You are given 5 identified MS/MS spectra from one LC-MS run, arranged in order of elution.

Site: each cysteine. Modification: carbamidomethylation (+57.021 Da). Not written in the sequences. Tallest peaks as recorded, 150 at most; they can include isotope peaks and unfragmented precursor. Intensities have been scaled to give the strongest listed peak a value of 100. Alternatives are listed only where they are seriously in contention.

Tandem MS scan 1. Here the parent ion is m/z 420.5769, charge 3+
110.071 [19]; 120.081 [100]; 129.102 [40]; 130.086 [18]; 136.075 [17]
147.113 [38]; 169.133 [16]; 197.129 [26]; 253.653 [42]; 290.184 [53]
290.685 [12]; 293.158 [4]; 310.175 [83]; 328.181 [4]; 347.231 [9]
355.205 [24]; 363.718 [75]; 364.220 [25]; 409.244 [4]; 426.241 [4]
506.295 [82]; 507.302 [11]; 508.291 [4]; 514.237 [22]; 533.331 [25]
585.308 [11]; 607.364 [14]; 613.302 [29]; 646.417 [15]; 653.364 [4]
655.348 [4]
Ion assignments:
m/z 120.081: Imm-F
m/z 310.175: y2
m/z 506.295: y4
m/z 253.653: y4^2
m/z 129.102: y1-H2O
m/z 147.113: y1
m/z 197.129: internal-PV
m/z 110.071: Imm-H
m/z 130.086: y1-NH3
m/z 136.075: Imm-Y
m/z 169.133: internal-PV-CO
m/z 607.364: b5
m/z 507.302: y4+i
m/z 508.291: b4
m/z 426.241: b7^2
m/z 409.244: y3
m/z 653.364: y5
Top hit: HKLEVFPVYK, 99%
Mods: none

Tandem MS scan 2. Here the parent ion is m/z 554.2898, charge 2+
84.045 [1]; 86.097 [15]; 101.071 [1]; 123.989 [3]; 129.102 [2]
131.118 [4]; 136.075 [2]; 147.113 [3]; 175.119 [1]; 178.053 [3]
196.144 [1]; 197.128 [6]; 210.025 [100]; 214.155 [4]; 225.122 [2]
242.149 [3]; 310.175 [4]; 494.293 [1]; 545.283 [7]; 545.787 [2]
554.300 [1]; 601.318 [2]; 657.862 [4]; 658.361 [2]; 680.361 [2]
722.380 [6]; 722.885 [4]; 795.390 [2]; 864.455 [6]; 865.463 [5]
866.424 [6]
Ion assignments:
m/z 86.097: Imm-L/I
m/z 545.283: parent-H2O^2
m/z 866.424: y8
m/z 310.175: y2
m/z 214.155: a2
m/z 242.149: b2
m/z 147.113: y1
m/z 795.390: y7
m/z 680.361: y6
m/z 129.102: y1-H2O
m/z 545.787: parent-H2O^2+i
m/z 225.122: b2-NH3
m/z 136.075: Imm-Y
m/z 101.071: a1
m/z 494.293: y4
m/z 84.045: Imm-Q-NH3
Top hit: QLADADALYK, 99%
Mods: none

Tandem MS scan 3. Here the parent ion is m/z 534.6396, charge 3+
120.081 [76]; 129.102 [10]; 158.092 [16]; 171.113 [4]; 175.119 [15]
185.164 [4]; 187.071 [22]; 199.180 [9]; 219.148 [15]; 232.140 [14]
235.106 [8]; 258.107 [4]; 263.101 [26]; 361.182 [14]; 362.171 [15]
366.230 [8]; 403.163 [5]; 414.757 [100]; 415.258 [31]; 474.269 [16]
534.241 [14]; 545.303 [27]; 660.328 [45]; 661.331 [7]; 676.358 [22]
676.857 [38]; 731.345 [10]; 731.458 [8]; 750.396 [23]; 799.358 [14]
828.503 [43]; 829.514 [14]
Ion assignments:
m/z 414.757: y7^2
m/z 120.081: Imm-F
m/z 828.503: y7
m/z 415.258: y7^2+i
m/z 263.101: b2
m/z 187.071: internal-AD
m/z 158.092: y1-NH3
m/z 175.119: y1
m/z 362.171: b3
m/z 829.514: y7+i
m/z 235.106: a2
m/z 366.230: y6^2
m/z 731.458: y6
Top hit: FDVIIADPPAFIKR, 90%
Mods: none
Probable second peptide in the scan: CELPLGEAADALEGR/3 at m/z 534.26, with y2 232.140, y3 361.182, b3 403.163, y4 474.269, y5 545.303, y6 660.328, b7 799.358

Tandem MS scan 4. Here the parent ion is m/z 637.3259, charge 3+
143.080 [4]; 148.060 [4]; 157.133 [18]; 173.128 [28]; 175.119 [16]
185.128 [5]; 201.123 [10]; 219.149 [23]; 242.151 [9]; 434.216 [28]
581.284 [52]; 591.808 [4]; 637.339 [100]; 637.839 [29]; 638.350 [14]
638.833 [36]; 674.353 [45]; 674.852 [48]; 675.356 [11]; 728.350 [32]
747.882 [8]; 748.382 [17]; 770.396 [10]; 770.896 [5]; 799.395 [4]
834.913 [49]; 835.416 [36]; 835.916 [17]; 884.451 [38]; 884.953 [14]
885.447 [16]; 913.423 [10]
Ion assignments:
m/z 581.284: y5
m/z 834.913: y16^2
m/z 884.451: b10
m/z 835.416: y16^2+i
m/z 728.350: y6
m/z 434.216: y4
m/z 157.133: internal-AL-CO
m/z 835.916: y16^2+2i
m/z 175.119: y1
m/z 885.447: b10+i
m/z 913.423: y8
m/z 770.396: y15^2
m/z 242.151: b3
m/z 770.896: y15^2+i
m/z 185.128: internal-AL
m/z 591.808: b13^2
m/z 799.395: y7
m/z 143.080: b2
Top hit: AAVEATRGGALNAFFAMGR, 99%
Mods: none

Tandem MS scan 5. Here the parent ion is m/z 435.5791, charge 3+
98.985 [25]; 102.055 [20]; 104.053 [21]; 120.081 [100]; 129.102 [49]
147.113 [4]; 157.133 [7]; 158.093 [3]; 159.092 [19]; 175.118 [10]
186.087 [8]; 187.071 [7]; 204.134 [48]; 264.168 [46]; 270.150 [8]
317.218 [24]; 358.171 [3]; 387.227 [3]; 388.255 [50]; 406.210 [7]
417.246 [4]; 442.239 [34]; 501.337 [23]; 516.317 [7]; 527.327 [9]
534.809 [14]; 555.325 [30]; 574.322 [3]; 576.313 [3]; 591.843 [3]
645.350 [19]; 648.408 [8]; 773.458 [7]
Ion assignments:
m/z 120.081: Imm-F
m/z 388.255: y4
m/z 129.102: y1-H2O
m/z 204.134: y2
m/z 317.218: y3
m/z 501.337: y5
m/z 102.055: Imm-E
m/z 186.087: b2
m/z 648.408: y6
m/z 187.071: internal-GE
m/z 147.113: y1
m/z 358.171: b4
m/z 158.093: a2
Top hit: NAATLGEFLALGK, 99%
Mods: none
Probable second peptide in the scan: GLRDLPQALKEVLER/4 at m/z 435.01, with y1 175.118, y3 417.246, b4 442.239, y4 516.317, b5 555.325

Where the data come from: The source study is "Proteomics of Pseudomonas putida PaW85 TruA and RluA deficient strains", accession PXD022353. The sample analysed here came from Pseudomonas putida KT2440. Sample details: strain: PaW85 (KT2440 isogenic); material: whole cells; genotype: truA deletion; medium: M9 glucose + casamino acids; time: mid-log phase. Enzymatic digestion was performed using trypsin. These spectra were measured on LTQ Orbitrap XL.